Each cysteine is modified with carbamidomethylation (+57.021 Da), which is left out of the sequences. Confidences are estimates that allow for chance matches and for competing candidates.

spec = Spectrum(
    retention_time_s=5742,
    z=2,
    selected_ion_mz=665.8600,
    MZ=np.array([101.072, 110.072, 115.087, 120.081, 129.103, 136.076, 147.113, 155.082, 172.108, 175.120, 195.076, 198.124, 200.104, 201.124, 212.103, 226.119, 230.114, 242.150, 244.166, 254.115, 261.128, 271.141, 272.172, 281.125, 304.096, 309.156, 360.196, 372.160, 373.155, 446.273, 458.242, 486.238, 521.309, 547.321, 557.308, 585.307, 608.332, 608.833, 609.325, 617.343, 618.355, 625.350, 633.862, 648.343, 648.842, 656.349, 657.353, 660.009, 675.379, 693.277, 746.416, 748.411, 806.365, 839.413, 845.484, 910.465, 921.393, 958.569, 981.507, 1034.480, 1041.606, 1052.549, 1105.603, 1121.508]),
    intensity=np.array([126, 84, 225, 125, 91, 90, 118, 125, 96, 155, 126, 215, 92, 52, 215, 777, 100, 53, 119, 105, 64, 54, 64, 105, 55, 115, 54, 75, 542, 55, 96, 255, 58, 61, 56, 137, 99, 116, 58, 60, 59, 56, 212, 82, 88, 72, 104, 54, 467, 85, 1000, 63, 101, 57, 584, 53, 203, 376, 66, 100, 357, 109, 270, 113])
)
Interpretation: PQM[+15.9949]LVAGATSIAR (99%)
Theoretical neutral mass: 1329.7075 Da; Precursor error: -1.5 ppm; Intensity explained: 69%; Bonds covered: 9 of 12; From protein: Vinculin (VCL, P18206); Residues: 746-758; Observed mass: 1329.705 Da; Order not fixed by the main ion series: P1-Q2, S10-A12
Ions assigned: Q immonium at 101.072, y1 at 175.120, a2 at 198.124, internal-AGA at 200.104, internal-SI at 201.124, internal-GAT-H2O at 212.103, b2 at 226.119, internal-GAT at 230.114, internal-M[+15.9949]L at 261.128, b3-CH4SO at 309.156, internal-M[+15.9949]LV at 360.196, b3 at 373.155, y4 at 446.273, a4 at 458.242, b4 at 486.238, b5-CH4SO at 521.309, y5 at 547.321, b5 at 585.307, y12-H2O++ at 608.332, y12-H2O++ M+1 at 608.833, y6 at 618.355, p-CH4SO++ at 633.862, b6 at 656.349, p-NH3++ at 657.353, y7 at 675.379, y8 at 746.416, y9 at 845.484, y10 at 958.569, y11-CH4SO at 1041.606, y11 at 1105.603

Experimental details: This one is from Homo sapiens. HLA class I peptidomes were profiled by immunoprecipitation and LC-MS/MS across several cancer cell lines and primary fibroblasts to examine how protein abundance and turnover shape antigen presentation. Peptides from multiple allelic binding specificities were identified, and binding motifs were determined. Conditions of this sample: material: cells; extract: HLA class I bound peptides (immunoprecipitation); fraction: SCX fraction 1. Peptides were fragmented with HCD.